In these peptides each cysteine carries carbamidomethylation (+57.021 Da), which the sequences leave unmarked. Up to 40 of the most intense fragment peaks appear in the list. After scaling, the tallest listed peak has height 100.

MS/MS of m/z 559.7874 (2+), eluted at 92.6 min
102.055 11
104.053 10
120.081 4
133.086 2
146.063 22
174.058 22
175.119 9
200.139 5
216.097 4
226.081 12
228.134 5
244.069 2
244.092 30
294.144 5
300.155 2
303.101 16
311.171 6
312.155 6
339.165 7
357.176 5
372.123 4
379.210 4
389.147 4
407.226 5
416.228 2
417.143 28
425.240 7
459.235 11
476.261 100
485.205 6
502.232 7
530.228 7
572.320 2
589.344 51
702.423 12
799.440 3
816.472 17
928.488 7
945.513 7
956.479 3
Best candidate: [+42.0106]-MENIIPGFR 99%
Mods: acetylation on the N-terminus | Bond coverage: 7 of 8 | Protein match: Uncharacterized protein (AXG93_203s1140, A0A176VIS7) | Taxon: Marchantia polymorpha | Neutral mass: 1117.560 Da | Residues the ladder does not order: G7-F8
Fragment annotation:
* 175.119 = y1+
* 379.210 = y3+
* 476.261 = y4+
* 589.344 = y5+
* 702.423 = y6+
* 816.472 = y7+
* 945.513 = y8+
* 174.058 = b1+
* 303.101 = b2+
* 417.143 = b3+
* 530.228 = b4+
* 459.235 = y4-NH3+
* 572.320 = y5-NH3+
* 799.440 = y7-NH3+
* 928.488 = y8-NH3+
* 146.063 = a1+
* 389.147 = a3+
* 502.232 = a4+
* 200.139 = internal-NI-CO
* 216.097 = internal-EN-CO
* 226.081 = internal-EN-H2O
* 228.134 = internal-NI
* 244.092 = internal-EN
* 339.165 = internal-ENI-H2O
* 357.176 = internal-ENI
* 102.055 = imm(E)
* 104.053 = imm(M)
* 120.081 = imm(F)

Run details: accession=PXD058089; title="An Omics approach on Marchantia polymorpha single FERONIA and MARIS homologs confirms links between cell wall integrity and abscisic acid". The sample material stems from Marchantia polymorpha. The sample: run type: fraction series; material: thallus with rhizoids; pooled conditions: Tak-1, Tak-2, Mpfer-1, Mpmri-1; extract: strong cation exchange fractionation; fraction: SCX fraction 6. Protein cleavage by trypsin. The spectra come from Q Exactive Plus, and fragmentation was by HCD.